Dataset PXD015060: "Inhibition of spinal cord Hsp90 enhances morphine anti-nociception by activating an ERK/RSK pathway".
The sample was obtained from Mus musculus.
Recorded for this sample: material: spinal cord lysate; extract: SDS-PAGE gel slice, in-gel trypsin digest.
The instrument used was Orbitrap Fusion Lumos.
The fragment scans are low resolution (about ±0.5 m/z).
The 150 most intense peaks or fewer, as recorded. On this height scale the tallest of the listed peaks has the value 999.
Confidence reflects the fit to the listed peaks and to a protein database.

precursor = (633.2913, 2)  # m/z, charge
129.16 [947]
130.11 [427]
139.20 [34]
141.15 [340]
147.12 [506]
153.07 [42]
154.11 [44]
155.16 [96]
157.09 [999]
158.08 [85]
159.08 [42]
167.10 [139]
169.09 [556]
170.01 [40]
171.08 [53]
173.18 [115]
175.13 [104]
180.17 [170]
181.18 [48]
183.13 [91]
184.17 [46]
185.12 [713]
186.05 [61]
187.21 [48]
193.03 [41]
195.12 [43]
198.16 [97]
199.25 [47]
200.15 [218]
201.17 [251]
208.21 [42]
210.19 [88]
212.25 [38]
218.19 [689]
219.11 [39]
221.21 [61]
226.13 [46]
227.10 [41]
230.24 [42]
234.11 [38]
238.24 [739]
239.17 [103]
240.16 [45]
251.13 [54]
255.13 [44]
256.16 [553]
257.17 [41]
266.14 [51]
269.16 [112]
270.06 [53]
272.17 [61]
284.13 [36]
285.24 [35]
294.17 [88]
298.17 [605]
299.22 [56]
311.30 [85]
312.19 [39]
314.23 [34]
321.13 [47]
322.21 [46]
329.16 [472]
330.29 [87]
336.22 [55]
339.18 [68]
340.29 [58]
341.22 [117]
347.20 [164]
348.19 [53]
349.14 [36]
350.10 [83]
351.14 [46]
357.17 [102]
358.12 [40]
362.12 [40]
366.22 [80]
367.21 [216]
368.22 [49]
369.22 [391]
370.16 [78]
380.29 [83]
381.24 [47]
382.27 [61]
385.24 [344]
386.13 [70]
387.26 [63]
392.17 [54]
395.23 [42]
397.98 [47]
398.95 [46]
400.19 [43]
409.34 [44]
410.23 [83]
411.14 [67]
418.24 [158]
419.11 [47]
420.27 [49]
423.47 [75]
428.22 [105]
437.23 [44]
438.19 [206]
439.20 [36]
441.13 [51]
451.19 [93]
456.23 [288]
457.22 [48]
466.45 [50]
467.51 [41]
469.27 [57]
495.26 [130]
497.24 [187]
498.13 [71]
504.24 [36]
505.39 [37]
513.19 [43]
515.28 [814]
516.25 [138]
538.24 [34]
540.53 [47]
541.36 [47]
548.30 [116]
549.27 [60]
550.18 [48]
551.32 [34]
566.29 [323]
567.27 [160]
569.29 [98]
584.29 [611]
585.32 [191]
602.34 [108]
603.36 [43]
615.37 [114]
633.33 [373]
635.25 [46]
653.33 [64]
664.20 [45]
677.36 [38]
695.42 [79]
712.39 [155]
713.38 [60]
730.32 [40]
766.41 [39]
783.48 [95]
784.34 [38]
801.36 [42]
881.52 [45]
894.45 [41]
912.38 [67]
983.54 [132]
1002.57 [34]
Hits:
#1 SPAEAKS(+79.97)PAEAK [firm]
Calculated mass: 1264.5700 Da
Error: -1.6 ppm
Share of listed intensity explained: 47%
Cleavages seen: 9 of 11
Source protein: Neurofilament heavy polypeptide (Nefh, P19246)
Precursor neutral mass: 1264.568 Da
Fragment annotation:
y1-18 129.16
y1 147.12
a2 157.09
b2-18 167.10
b2 185.12
y2-18 200.15
y2-17 201.17
y2 218.19
b3-18 238.24
b3 256.16
y3 347.20
a4 357.17
b4-18 367.21
b4-18 isotope 368.22
b4 385.24
b4 isotope 386.13
y4 418.24
y4 isotope 419.11
a5 428.22
b5-18 438.19
b5-18 isotope 439.20
b5 456.23
b5 isotope 457.22
y5 515.28
y5 isotope 516.25
b6-18 566.29
b7-98 653.33
y7-98 712.39
y7-98 isotope 713.38
y8-98 783.48
y8-98 isotope 784.34
y8 881.52
y10-98 983.54